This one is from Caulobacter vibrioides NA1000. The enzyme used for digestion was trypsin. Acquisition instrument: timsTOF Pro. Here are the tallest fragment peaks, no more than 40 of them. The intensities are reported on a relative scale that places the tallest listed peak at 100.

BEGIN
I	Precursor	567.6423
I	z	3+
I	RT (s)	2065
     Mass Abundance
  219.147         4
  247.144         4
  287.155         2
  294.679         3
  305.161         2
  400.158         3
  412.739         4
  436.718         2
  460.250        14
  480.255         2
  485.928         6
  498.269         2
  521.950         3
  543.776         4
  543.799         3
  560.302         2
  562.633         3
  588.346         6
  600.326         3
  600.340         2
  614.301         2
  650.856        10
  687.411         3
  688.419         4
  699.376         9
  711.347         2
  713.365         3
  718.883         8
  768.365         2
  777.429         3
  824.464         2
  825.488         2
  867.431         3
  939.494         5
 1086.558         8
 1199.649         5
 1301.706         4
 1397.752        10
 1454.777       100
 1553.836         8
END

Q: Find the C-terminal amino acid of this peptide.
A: That is arginine (R).

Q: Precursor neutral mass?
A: Evaluating 3 × (m/z − 1.00728) gives 1699.905 Da.

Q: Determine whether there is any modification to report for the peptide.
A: Modifications to report: none.

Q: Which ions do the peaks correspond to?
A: 460.25 = y4, 588.35 = y5, 294.68 = y5^2, 687.41 = y6, 824.46 = y7, 412.74 = y7^2, 939.49 = y8, 1086.56 = y9, 1199.65 = y10, 600.33 = y10^2, 650.86 = y11^2, 1397.75 = y12, 699.38 = y12^2, 1454.78 = y13, 1553.84 = y14, 777.43 = y14^2, 247.14 = b2, 718.88 = y13-H2O^2, 219.15 = a2, 400.16 = internal FDH, 480.26 = internal DHVK, 711.35 = internal PTLFDH

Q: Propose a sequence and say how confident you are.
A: FVGPTLFDHVKPTSR
Confidence in the match: high

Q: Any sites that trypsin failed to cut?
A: None present.